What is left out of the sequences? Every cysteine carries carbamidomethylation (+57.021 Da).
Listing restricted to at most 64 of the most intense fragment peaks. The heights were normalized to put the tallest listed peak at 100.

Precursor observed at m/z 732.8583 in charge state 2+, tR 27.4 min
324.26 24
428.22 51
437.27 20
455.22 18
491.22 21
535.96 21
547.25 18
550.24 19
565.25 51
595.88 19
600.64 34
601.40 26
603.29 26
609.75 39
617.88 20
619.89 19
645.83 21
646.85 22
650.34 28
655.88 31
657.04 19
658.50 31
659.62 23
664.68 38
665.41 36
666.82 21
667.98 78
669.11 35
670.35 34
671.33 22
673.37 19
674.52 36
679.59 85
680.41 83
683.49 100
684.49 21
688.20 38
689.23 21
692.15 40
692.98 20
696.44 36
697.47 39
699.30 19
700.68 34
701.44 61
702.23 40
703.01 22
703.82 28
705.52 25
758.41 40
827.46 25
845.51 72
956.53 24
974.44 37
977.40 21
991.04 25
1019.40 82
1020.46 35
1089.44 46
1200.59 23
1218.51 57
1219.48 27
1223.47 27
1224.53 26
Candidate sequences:
1) VFEDESGK[+8.0142]HWSK[+8.0142] [99%]
Modifications: a heavy SILAC label on K8 and a heavy SILAC label on K12
Formula: C53[13C]12H93N13[15N]4O21
Theoretical neutral mass: 1463.7016 Da
Error: +0.3 ppm
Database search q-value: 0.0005
Species: Homo sapiens
Measured neutral mass: 1463.702 Da
Residues whose order the peaks leave open: none
Fragment ions: 428.22 = y3 | 491.22 = b4 | 547.25 = y4-H2O | 565.25 = y4 | 609.75 = y10²⁺ | 655.88 = b11²⁺ | 683.49 = y11²⁺ | 701.44 = y5 | 758.41 = y6 | 827.46 = y7-H2O | 845.51 = y7 | 974.44 = y8 | 1019.40 = b9-H2O | 1020.46 = b9-H2O+i | 1089.44 = y9 | 1218.51 = y10 | 1219.48 = y10+i | 1223.47 = b10 | 1224.53 = b10+i

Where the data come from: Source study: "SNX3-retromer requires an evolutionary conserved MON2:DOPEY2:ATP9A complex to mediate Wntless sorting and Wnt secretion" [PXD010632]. Species of origin: Homo sapiens. Experimental condition: strain: RPE-1; material: cell lysate; extract: GFP nanotrap immunoprecipitation; silac channels: GFP (light), GFP-SNX3 (medium), GFP-SNX12 (heavy). Proteins were cut into peptides with trypsin. Acquisition: CID on LTQ Orbitrap Velos. Fragment m/z values are accurate only to about 0.5.